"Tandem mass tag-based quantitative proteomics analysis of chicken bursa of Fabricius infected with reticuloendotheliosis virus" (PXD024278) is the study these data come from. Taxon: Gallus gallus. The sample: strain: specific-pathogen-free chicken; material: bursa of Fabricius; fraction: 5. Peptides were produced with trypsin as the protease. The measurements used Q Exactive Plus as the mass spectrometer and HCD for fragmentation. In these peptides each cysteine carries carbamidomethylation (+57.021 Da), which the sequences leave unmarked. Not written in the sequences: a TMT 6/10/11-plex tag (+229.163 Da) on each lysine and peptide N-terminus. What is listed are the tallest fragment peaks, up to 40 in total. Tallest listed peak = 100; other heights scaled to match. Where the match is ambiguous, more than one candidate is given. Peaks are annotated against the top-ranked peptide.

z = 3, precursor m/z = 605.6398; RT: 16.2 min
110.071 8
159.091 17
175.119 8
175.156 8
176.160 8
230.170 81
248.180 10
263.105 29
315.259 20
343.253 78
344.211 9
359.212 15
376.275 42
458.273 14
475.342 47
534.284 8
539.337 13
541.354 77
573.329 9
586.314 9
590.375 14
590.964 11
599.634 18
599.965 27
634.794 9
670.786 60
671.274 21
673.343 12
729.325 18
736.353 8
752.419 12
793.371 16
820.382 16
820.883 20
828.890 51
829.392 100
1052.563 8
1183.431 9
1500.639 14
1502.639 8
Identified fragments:
376.275  y1
475.342  y2
590.375  y3
736.353  y11++
344.211  b1
586.314  b3
673.343  b4
599.634  precursor-H2O+++
599.965  precursor-NH3+++
159.091  immonium W
230.170  tag ion
Candidate: NQNSWGTGEDVK + a sodium ion in place of a proton (+21.982 Da) (site open) [high]
Protein match: Lamin-B1 (LMNB1, P14731)
Residues: 516-527
Precursor neutral mass: 1813.898 Da